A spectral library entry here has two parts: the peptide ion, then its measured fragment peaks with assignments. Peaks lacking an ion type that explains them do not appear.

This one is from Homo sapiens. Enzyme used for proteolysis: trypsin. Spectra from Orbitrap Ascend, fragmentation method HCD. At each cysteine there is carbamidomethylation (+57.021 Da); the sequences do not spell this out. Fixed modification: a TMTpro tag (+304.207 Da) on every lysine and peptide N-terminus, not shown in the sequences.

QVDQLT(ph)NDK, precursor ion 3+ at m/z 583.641
215.102:9 = internal-VD
244.092:9 = internal-DQ
305.214:22 = cleaved tag
382.217:16 = y4-H3PO4++
433.273:82 = b1
438.759:12 = y5-H3PO4++
451.320:61 = y1
504.346:7 = a2
532.341:49 = b2
550.982:23 = precursor-H3PO4+++
566.347:53 = y2
647.368:98 = b3
663.363:10 = y3-NH3
680.389:28 = y3
747.437:12 = a4
763.426:45 = y4-H3PO4
775.427:100 = b4
876.510:11 = y5-H3PO4
888.510:18 = b5
971.547:6 = b6-H3PO4
Estimated confidence: confident, 99%